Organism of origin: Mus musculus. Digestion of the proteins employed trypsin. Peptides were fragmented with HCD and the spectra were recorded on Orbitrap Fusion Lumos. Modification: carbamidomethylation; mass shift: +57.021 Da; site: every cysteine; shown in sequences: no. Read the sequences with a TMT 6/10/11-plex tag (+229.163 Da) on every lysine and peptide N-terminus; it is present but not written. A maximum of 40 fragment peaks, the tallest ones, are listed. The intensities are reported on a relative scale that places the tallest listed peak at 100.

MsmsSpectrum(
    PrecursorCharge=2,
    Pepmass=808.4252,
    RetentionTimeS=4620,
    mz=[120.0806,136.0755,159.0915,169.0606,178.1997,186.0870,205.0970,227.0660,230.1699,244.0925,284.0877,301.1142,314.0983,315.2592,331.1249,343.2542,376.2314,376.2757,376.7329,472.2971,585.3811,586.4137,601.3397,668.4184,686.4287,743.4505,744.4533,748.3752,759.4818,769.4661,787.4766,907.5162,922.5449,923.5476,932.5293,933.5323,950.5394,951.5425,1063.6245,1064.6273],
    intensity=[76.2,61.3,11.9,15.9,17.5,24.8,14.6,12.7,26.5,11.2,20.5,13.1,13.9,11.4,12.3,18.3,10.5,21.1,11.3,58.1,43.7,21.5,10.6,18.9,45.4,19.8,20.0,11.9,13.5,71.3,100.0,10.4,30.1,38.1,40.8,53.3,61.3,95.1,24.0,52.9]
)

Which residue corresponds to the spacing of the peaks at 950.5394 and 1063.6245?
Gap of 113.0851 observed, consistent with residue mass 113.0841 for leucine or isoleucine (L/I).

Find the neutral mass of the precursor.
Evaluating 2 × (m/z − 1.00728) gives 1614.836 Da.

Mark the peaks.
b1 343.2542
b2 472.2971
b3 585.3811
b4 686.4287
b5 787.4766
b6 950.5394
b7 1063.6245
y3-H2O 331.1249
b4-H2O 668.4184
b5-H2O 769.4661
b6-H2O 932.5293
a1 315.2592
a5 759.4818
a6 922.5449
int. GQ 186.0870
int. FG 205.0970
int. QD 244.0925
int. GQD 301.1142
F immonium 120.0806
Y immonium 136.0755
tag ion 230.1699

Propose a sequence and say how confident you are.
LELTTYLFGQDS
Confidence: almost certain
Other candidates: none

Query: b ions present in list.
b1, b2, b3, b4, b5, b6 and b7.

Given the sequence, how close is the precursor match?
Calculation gives m/z 808.4245, hence an error of +0.9 ppm.

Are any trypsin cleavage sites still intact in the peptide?
There are none.